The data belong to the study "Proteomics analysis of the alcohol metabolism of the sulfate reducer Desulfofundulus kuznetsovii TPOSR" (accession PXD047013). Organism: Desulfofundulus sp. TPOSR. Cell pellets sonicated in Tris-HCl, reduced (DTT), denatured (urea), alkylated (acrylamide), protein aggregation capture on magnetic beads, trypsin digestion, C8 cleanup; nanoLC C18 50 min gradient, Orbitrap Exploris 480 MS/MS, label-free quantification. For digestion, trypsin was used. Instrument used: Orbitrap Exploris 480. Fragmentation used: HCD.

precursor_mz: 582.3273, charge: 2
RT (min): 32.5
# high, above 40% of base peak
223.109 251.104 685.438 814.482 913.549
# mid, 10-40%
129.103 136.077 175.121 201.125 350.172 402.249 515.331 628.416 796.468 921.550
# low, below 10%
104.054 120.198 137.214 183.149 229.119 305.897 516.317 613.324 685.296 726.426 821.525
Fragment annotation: 136.077 [imm. Y] | 175.121 [y1] | 201.125 [internal-VE-CO] | 223.109 [a2] | 229.119 [internal-VE] | 251.104 [b2] | 350.172 [b3] | 402.249 [y3] | 515.331 [y4] | 628.416 [y5] | 685.438 [y6] | 796.468 [y7-H2O] | 814.482 [y7] | 913.549 [y8]
ID: SYVEGIINLR
Certainty: very high, 99%
Alternative assignments: none close
Mods: none
Monoisotopic mass: 1162.6346 Da
Explained intensity: 85%
Cleavages seen: 7 of 9
From protein: Chemotaxis protein CheW (SAMN02745219_00455, A0A1M6BNE9)
Location: 41-50
Precursor neutral mass: 1162.640 Da
Order not shown by the fragments: S1-Y2, N8-L9